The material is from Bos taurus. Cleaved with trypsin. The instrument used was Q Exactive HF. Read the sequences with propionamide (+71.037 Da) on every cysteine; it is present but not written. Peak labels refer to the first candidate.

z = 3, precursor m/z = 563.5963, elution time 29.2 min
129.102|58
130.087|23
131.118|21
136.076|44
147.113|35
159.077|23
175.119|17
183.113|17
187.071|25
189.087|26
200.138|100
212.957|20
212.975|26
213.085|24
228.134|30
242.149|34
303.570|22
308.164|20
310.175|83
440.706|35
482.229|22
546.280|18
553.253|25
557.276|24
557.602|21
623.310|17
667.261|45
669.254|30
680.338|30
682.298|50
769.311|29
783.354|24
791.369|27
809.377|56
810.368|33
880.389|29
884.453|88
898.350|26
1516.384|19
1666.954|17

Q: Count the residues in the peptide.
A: It contains 16 residues.

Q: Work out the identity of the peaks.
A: 310.175 y2, 129.102 y1-H2O, 809.377 b8, 682.298 y6, 136.076 immonium Y, 440.706 y8++, 147.113 y1, 680.338 b7, 791.369 b8-H2O, 553.253 y5, 187.071 b2, 783.354 y7, 159.077 a2, 130.087 y1-NH3, 482.229 y4, 557.602 parent-H2O+++

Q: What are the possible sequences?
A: ADGVHTVEPTEAGDYK, near certain

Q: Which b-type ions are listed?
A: b2, b7 and b8.

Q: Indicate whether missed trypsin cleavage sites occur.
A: The peptide contains none.

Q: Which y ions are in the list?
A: y1, y2, y4, y5, y6, y7 and y8.